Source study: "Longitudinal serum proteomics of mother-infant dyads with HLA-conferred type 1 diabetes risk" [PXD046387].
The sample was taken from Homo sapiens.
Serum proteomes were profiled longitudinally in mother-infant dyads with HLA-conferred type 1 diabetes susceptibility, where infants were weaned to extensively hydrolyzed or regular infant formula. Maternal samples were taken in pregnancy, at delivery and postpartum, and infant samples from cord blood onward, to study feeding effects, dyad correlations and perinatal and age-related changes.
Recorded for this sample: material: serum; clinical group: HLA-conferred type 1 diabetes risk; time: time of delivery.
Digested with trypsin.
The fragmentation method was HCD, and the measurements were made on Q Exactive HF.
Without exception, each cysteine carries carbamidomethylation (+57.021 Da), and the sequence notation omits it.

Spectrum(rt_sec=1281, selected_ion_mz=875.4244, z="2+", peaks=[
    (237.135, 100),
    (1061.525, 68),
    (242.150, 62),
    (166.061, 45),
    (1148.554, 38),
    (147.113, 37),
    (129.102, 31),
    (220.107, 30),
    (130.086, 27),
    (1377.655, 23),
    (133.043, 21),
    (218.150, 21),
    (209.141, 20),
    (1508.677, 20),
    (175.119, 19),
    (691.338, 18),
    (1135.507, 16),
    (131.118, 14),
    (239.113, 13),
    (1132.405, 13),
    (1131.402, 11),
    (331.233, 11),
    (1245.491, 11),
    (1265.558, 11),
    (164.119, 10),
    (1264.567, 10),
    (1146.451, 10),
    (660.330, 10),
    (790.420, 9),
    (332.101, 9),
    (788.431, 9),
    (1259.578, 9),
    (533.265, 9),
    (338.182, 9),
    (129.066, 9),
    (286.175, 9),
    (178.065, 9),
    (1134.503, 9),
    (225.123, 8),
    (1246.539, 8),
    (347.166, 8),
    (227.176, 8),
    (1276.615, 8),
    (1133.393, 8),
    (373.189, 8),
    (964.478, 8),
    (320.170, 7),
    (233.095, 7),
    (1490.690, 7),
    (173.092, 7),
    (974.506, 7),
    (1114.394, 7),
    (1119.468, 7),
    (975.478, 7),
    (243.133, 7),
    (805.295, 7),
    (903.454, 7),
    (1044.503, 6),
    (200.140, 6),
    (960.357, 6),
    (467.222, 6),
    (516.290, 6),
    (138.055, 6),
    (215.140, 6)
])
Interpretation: IQMTQSPSSVSASVGDR
Est. probability: 0.99
Other candidates: none
Modified residues: none | Molecular formula: C70H120N22O28S | Share of listed intensity explained: 33% | Bonds covered: 11 of 16 | Observed mass: 1748.834 Da | Specificity: one end was not made by the enzyme | Residues whose order the peaks leave open: I1-Q2, S11-A12, S13-V14, G15-D16
Ions assigned: 175.12 y1; 225.12 b2-NH3; 242.15 b2; 347.17 y3; 373.19 b3; 533.27 y5; 691.34 y7; 790.42 y8; 964.48 y10; 1044.50 y11-NH3; 1061.53 y11; 1148.55 y12; 1259.58 y13-NH3; 1276.62 y13; 1377.66 y14; 1490.69 y15-H2O; 1508.68 y15